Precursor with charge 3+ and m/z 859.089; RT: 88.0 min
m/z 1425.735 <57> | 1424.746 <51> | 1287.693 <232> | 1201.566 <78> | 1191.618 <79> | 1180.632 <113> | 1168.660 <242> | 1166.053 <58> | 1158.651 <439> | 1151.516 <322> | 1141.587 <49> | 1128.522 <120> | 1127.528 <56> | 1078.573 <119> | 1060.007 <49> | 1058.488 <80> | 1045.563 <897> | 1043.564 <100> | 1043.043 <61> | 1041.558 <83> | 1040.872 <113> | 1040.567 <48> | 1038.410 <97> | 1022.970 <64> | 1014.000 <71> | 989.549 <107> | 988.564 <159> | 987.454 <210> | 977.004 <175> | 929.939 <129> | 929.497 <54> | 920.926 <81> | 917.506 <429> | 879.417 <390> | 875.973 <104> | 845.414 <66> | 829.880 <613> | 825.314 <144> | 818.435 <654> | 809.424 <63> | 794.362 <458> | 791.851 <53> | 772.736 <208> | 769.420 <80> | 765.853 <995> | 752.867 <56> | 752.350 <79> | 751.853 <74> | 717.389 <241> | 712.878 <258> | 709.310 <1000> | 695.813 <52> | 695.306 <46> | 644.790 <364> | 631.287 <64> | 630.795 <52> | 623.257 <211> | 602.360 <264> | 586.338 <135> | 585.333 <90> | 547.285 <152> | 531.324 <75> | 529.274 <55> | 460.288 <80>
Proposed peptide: FRCTDSDNVLHELGAVTDAATLAR (prob. 99%)
PTMs: none | Intensity explained: 75% | Order not fixed by the main ion series: F1-D5, S6-D7, N8-V9, T21-R24
Assignments: b12 2+ 709.31, b13 2+ 765.85, y11 1045.56, y8 818.44, b15 2+ 829.88, b14 2+ 794.36, y12 1158.65, y9 917.51, b16 2+ 879.42, b11 2+ 644.79, b10 1151.52, y6 602.36, y14 2+ 712.88, y7 717.39, y13 1287.69, b5 623.26, b18 2+ 987.45, y19 2+ 977.00, b7 825.31, b17 2+ 929.94, y17 2+ 875.97, y6-NH3 585.33, b17-H2O 2+ 920.93, b20 2+ 1058.49, y4 460.29, y15 2+ 769.42, y5 531.32, b19 2+ 1022.97, y22-H2O 2+ 1127.53, y14 1424.75

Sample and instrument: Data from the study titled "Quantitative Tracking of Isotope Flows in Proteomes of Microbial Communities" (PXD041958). Sample conditions: organism: acid mine drainage microbial community; material: biofilm; time: time point 0; setting: laboratory bioreactor, 40 °C, aerobic. The digestion used trypsin. Spectra from LTQ Orbitrap Velos, fragmentation method CID.